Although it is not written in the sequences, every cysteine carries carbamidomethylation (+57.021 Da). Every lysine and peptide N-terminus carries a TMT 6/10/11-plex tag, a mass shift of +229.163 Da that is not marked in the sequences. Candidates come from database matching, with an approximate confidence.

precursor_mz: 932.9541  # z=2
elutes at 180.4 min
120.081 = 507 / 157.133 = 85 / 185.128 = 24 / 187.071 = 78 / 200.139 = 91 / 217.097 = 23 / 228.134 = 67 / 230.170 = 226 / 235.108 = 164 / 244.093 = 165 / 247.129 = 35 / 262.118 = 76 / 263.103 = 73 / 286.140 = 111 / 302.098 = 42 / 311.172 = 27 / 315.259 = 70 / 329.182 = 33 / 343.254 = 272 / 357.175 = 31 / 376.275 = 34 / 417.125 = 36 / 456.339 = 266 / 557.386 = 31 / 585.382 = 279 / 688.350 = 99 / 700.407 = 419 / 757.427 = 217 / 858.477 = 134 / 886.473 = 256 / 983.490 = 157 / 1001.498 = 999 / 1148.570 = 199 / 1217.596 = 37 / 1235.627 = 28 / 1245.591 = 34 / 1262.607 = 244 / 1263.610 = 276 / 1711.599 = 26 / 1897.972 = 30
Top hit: LLEDGEDFNLGDALD, confident
PTMs: only the fixed ones | Error: -0.2 ppm | Protein's organism: Homo sapiens | Neutral mass: 1863.894 Da | Cleavage: one end was not made by the enzyme | Residues the ladder does not order: L10-A13, L14-D15
Labelled peaks: 120.08: Imm-F | 157.13: AL-CO internal | 185.13: AL internal | 187.07: GE internal | 200.14: NL-CO internal | 228.13: NL internal | 230.17: whole tag | 235.11: DF-CO internal | 244.09: GDA internal | 247.13: y2+ | 262.12: FN internal | 263.10: DF internal | 286.14: LGD internal | 302.10: EDG internal | 315.26: a1+ | 343.25: b1+ | 357.18: LGDA internal | 417.13: DGED internal | 456.34: b2+ | 557.39: a3+ | 585.38: b3+ | 700.41: b4+ | 757.43: b5+ | 858.48: a6+ | 886.47: b6+ | 983.49: b7-H2O+ | 1001.50: b7+ | 1148.57: b8+ | 1245.59: b9-NH3+ | 1262.61: b9+ | 1263.61: b9+ 13C

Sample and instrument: Origin (species): Homo sapiens. Peptides were generated by digestion with trypsin. The instrument in this experiment was Q Exactive; ions were fragmented by HCD.